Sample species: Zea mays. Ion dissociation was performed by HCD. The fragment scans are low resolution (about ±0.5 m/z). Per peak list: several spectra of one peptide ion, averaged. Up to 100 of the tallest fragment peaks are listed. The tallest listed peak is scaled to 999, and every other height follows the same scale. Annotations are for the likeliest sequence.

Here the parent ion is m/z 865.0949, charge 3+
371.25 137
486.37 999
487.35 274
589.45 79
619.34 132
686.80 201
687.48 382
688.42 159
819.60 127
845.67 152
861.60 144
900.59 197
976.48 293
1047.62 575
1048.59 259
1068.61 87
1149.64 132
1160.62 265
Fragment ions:
- y4, 486.37
- y8, 900.59
- y9, 1047.62
- b5, 619.34
- b7, 861.60
- b8, 976.48
- b10, 1160.62
- y3-H2O, 371.25
- y9 M+1, 1048.59
Proposed sequence: RVTM[+15.9949]DLEDALGEVTFEDGIPEIK
Confidence: 90%
Other possibilities: none found
PTMs: oxidation on M4 | Calculated mass: 2592.2629 Da | Intensity explained: 65% | Bond coverage: 7 of 22 | Stretches of unproven order: R1-D5, L6-E7, A9-L10, G11-T14, E16-I19, P20-K23